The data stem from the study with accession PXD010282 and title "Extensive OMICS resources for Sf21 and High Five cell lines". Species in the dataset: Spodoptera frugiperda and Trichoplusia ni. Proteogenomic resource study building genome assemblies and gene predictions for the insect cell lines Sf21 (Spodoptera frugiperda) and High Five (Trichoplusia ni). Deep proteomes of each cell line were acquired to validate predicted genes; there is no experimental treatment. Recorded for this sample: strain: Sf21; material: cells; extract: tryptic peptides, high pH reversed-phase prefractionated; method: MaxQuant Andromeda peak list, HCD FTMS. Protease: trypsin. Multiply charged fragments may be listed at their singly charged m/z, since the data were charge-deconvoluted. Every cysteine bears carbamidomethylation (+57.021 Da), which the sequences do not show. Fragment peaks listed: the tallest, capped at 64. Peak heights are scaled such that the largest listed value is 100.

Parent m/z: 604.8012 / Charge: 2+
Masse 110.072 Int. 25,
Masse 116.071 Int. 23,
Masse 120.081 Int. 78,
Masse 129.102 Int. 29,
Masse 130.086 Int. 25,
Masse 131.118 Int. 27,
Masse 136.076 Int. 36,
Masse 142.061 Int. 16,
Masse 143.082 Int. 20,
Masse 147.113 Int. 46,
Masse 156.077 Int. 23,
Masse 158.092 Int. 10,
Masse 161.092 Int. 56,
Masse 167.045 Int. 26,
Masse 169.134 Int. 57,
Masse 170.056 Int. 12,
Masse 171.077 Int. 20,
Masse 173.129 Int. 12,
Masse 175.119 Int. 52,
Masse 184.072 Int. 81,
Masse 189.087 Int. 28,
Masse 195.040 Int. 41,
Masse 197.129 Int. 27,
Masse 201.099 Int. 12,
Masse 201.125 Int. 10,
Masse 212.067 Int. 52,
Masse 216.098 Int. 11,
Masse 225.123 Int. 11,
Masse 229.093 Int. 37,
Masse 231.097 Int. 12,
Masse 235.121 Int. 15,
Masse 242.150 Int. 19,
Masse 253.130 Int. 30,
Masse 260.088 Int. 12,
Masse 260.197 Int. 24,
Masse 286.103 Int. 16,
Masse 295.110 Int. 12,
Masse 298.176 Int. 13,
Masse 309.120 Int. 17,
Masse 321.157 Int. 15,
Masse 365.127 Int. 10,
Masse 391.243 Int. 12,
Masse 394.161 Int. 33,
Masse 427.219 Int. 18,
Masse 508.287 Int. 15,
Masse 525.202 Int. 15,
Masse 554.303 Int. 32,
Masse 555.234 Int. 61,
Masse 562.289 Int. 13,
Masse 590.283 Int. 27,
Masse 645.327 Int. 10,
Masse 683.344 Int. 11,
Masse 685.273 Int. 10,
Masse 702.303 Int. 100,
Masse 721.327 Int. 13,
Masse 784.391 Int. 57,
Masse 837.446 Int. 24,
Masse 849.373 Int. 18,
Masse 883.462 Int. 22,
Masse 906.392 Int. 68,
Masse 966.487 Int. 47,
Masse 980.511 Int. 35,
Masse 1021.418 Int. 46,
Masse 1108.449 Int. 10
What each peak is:
y1 +K	147.113
y2 +I	260.197
y4 +YM	554.303
y5 +E	683.344
y6 +T	784.391
y7 +V	883.462
y8 +P	980.511
b2 +NN	229.093
y1-18	129.102
y1-17	130.086
b2-17	212.067
b3-17	309.120
a2	201.099
PVT internal	298.176
TEY internal	394.161
PVTE internal	427.219
TEYM internal	525.202
PVTEY internal	590.283
PVTEYM internal	721.327
immonium Y	136.076
Peptide: NNPVTEYMIK
Certainty: confident, 99%
Modifications: none | Formula: C53H85N13O17S | Calculated mass: 1207.5907 Da | Error: -2.4 ppm | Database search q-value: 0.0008 | Residues the ladder does not order: Y7-M8